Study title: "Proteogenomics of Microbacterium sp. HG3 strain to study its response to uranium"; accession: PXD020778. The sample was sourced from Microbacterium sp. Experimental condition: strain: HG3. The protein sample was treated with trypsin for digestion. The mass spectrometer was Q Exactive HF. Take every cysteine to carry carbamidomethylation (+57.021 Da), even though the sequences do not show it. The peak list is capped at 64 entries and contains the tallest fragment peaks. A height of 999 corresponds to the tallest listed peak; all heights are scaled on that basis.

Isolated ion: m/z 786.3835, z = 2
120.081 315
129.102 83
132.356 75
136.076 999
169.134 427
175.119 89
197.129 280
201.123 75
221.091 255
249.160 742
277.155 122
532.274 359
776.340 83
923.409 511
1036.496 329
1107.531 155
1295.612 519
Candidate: YISTALFEDLRED
Reliability: uncertain
Close rivals: YLSTALFEDLRED - uncertain
Assigned peaks for the first candidate: 136.076 is immonium Y; 249.160 is a2+; 1295.612 is y11+; 923.409 is y7+; 532.274 is y4+; 1036.496 is y8+; 120.081 is immonium F; 1107.531 is y9+; 277.155 is b2+; 776.340 is y6+; 201.123 is int IS